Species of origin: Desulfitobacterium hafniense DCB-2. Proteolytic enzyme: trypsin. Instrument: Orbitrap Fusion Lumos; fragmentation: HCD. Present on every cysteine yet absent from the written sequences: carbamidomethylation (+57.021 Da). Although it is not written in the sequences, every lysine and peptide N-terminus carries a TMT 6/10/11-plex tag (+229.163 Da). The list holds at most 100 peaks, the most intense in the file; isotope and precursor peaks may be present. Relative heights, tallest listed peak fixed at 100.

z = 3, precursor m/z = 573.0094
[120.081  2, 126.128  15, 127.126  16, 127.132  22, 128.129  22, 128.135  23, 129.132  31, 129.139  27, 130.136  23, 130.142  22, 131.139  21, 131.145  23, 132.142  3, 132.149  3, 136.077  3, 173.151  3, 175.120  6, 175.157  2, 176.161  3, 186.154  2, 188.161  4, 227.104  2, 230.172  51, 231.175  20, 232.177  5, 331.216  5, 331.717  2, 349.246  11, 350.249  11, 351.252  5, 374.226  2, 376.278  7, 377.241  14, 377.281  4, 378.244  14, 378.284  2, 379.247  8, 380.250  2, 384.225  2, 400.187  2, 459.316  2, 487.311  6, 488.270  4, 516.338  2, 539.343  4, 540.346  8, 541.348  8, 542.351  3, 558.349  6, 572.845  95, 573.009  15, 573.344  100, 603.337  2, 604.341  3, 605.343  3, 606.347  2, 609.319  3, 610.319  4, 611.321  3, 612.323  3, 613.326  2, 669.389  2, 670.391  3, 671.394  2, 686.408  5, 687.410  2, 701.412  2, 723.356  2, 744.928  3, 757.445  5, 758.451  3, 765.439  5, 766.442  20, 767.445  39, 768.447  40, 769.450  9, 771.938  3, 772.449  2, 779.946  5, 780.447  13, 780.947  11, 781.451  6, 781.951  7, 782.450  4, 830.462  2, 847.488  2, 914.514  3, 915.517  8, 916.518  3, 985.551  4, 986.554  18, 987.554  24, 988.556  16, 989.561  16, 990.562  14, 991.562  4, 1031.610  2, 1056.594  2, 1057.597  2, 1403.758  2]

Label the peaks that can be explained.
  126.13 tag reporter
  127.13 tag reporter
  127.13 tag reporter
  128.13 tag reporter
  128.14 tag reporter
  129.13 tag reporter
  129.14 tag reporter
  130.14 tag reporter
  130.14 tag reporter
  131.14 tag reporter
  131.15 tag reporter
  132.14 tag reporter isotope
  132.15 tag reporter isotope
  175.12 y1
  230.17 cleaved tag
  231.18 cleaved tag isotope
  232.18 cleaved tag 2nd isotope
  331.22 y3++
  331.72 y3++ isotope
  374.23 b2
  459.32 a3
  487.31 b3
  558.35 b4
  573.01 precursor+++
  686.41 b5
  687.41 b5 isotope
  757.45 b6
  758.45 b6 isotope
  830.46 y5-NH3
  847.49 y5
  1031.61 y7
  1056.59 b9
  1057.60 b9 isotope

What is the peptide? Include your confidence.
SGLAQALADKER (prob. 0.99)

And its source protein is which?
Replication-associated recombination protein A (Dhaf_3583, B8FQR3), residues 173 to 184.

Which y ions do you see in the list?
y1, y3, y5 and y7.

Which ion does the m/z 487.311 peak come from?
The peak at m/z 487.311 comes from b3, that is, the first 3 residues (SGL), charge 1+.